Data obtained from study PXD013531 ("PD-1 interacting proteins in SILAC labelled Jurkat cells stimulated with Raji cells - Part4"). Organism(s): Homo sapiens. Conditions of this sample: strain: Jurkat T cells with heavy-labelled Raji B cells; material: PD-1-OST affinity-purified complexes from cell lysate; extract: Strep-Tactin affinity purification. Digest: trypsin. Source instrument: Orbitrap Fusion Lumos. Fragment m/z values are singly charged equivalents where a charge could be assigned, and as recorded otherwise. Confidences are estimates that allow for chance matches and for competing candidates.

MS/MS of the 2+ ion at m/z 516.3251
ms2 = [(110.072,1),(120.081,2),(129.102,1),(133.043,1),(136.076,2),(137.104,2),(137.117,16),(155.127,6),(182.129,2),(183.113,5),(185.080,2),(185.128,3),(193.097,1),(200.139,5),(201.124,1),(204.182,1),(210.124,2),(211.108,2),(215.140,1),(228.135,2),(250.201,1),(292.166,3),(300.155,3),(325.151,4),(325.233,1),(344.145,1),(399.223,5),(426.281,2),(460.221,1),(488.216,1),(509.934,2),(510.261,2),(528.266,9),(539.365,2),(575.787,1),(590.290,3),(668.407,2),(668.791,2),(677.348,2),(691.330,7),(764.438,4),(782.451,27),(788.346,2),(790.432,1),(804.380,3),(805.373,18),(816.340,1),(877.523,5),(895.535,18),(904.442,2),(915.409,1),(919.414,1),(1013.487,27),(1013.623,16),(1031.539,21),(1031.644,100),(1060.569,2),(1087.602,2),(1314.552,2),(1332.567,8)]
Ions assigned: 137.117 is y1-H2O | 155.127 is y1 | 250.201 is b2 | 325.233 is y3 | 426.281 is y4 | 539.365 is y5 | 668.407 is y6 | 764.438 is b7 | 782.451 is y7 | 877.523 is b8 | 895.535 is y8 | 1031.644 is precursor
Likeliest peptide: K(+8.01)INELTGIK(+8.01) (very high)
Molecular formula: C33[13C]12H82N8[15N]4O14; Error: -0.1 ppm; Explained intensity: 49%; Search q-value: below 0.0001; Organism: Homo sapiens; Precursor neutral mass: 1030.636 Da; Order taken from the database: none